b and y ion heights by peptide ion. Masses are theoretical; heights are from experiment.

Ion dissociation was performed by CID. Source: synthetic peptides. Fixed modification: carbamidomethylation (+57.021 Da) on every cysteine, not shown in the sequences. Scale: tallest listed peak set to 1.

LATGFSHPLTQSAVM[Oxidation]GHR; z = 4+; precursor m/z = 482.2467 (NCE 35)
BEGIN PEAKS
175.119 : 0.04 "y1"
185.103 : 0.35 "y3^2"
185.128 : 0.35 "b2"
229.452 : 0.01 "y6^3"
258.462 : 0.09 "y7^3"
258.621 : 0.09 "y4^2"
286.176 : 0.06 "b3"
301.148 : 0.01 "y8^3"
308.155 : 0.15 "y5^2"
312.178 : 0.04 "y2"
334.831 : 0.06 "y9^3"
343.198 : 0.05 "b4"
343.674 : 0.05 "y6^2"
357.682 : 0.02 "b7^2"
369.199 : 0.23 "y3"
372.526 : 0.02 "y10^3"
387.190 : 0.04 "y7^2"
404.877 : 1.00 "y11^3"
451.219 : 0.14 "y8^2"
490.266 : 0.01 "b5"
501.743 : 0.10 "y9^2"
513.274 : 0.02 "b10^2"
516.235 : 0.38 "y4"
558.285 : 0.04 "y10^2"
584.623 : 0.14 "b17^3"
604.965 : 0.58 "y17^3"
606.811 : 0.21 "y11^2"
615.303 : 0.18 "y5"
620.820 : 0.02 "b12^2"
656.338 : 0.03 "b13^2"
675.341 : 0.02 "y12^2"
686.340 : 0.03 "y6"
714.357 : 0.02 "b7"
718.857 : 0.02 "y13^2"
773.372 : 0.02 "y7"
779.390 : 0.01 "b15^2"
792.391 : 0.02 "y14^2"
811.410 : 0.01 "b8"
820.902 : 0.01 "y15^2"
876.430 : 0.01 "b17^2"
901.431 : 0.01 "y8"
924.494 : 0.01 "b9"
1002.479 : 0.01 "y9"
1025.542 : 0.01 "b10"
1115.563 : 0.01 "y10"
1311.669 : 0.01 "b13"
END PEAKS

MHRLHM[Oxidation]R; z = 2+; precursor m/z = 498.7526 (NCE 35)
BEGIN PEAKS
175.119 : 0.43 "y1"
269.107 : 0.33 "b2"
322.154 : 0.18 "y2"
338.179 : 0.07 "b5^2"
364.703 : 0.51 "y5^2"
411.697 : 0.22 "b6^2"
425.208 : 0.70 "b3"
433.232 : 0.36 "y6^2"
459.213 : 1.00 "y3"
538.292 : 0.15 "b4"
572.297 : 0.29 "y4"
675.351 : 0.23 "b5"
728.398 : 0.17 "y5"
822.386 : 0.42 "b6"
865.457 : 0.03 "y6"
END PEAKS

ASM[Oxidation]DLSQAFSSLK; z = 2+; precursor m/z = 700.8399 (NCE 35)
BEGIN PEAKS
260.197 : 0.02 "y2"
306.112 : 0.02 "b3"
347.229 : 0.10 "y3"
390.716 : 0.01 "y7^2"
421.139 : 0.09 "b4"
434.232 : 0.41 "y8^2"
434.261 : 0.41 "y4"
534.223 : 0.28 "b5"
548.288 : 0.01 "y10^2"
581.329 : 0.31 "y5"
621.805 : 0.41 "y11^2"
652.366 : 0.29 "y6"
665.321 : 0.17 "y12^2"
749.313 : 0.09 "b7"
780.425 : 0.25 "y7"
820.351 : 0.16 "b8"
867.457 : 1.00 "y8"
967.419 : 0.23 "b9"
980.541 : 0.14 "y9"
1054.451 : 0.08 "b10"
1095.568 : 0.24 "y10"
1141.483 : 0.03 "b11"
1242.604 : 0.01 "y11"
1254.567 : 0.05 "b12"
END PEAKS

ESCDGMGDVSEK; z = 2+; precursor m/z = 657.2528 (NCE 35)
BEGIN PEAKS
217.082 : 0.01 "b2"
276.155 : 0.05 "y2"
363.187 : 0.35 "y3"
377.113 : 0.03 "b3"
383.176 : 0.05 "y7^2"
462.256 : 0.15 "y4"
469.200 : 0.01 "y9^2"
492.139 : 0.04 "b4"
549.161 : 0.25 "b5"
549.216 : 0.25 "y10^2"
577.283 : 0.11 "y5"
592.732 : 0.06 "y11^2"
634.304 : 1.00 "y6"
680.201 : 0.05 "b6"
737.223 : 0.01 "b7"
765.345 : 0.11 "y7"
822.366 : 0.28 "y8"
852.250 : 0.03 "b8"
937.393 : 0.20 "y9"
951.318 : 0.05 "b9"
1038.350 : 0.02 "b10"
1097.424 : 0.04 "y10"
1167.393 : 0.04 "b11"
1184.456 : 0.01 "y11"
END PEAKS

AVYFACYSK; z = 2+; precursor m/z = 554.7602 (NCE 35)
BEGIN PEAKS
171.113 : 0.08 "b2"
234.145 : 0.03 "y2"
279.123 : 0.01 "y4^2"
314.642 : 0.01 "y5^2"
334.176 : 0.12 "b3"
388.176 : 0.01 "y6^2"
397.208 : 0.04 "y3"
469.707 : 1.00 "y7^2"
481.245 : 0.11 "b4"
519.242 : 0.05 "y8^2"
552.282 : 0.01 "b5"
557.239 : 0.01 "y4"
628.276 : 0.29 "y5"
712.312 : 0.04 "b6"
775.344 : 0.44 "y6"
875.376 : 0.05 "b7"
938.408 : 0.93 "y7"
962.408 : 0.06 "b8"
1037.476 : 0.01 "y8"
END PEAKS

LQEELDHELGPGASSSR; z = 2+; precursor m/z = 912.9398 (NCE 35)
BEGIN PEAKS
262.151 : 0.01 "y2"
349.183 : 0.02 "y3"
371.193 : 0.03 "b3"
416.220 : 0.01 "y9^2"
436.215 : 0.09 "y4"
500.235 : 0.05 "b4"
507.252 : 0.03 "y5"
549.270 : 0.05 "y11^2"
554.269 : 0.01 "b9^2"
564.274 : 0.03 "y6"
613.319 : 0.02 "b5"
631.307 : 0.01 "b11^2"
661.326 : 0.43 "y7"
663.326 : 0.04 "y13^2"
695.336 : 0.10 "b13^2"
718.348 : 1.00 "y8"
727.847 : 0.19 "y14^2"
728.346 : 0.19 "b6"
792.368 : 0.21 "y15^2"
831.432 : 0.55 "y9"
856.398 : 0.04 "y16^2"
865.405 : 0.21 "b7"
960.474 : 0.38 "y10"
994.448 : 0.39 "b8"
1097.533 : 0.53 "y11"
1107.532 : 0.49 "b9"
1164.553 : 0.26 "b10"
1212.560 : 0.31 "y12"
1261.606 : 0.02 "b11"
1318.627 : 0.02 "b12"
1325.644 : 0.12 "y13"
1389.664 : 0.07 "b13"
1454.687 : 0.04 "y14"
1476.697 : 0.03 "b14"
1563.729 : 0.01 "b15"
1583.730 : 0.05 "y15"
1650.761 : 0.01 "b16"
1711.788 : 0.01 "y16"
END PEAKS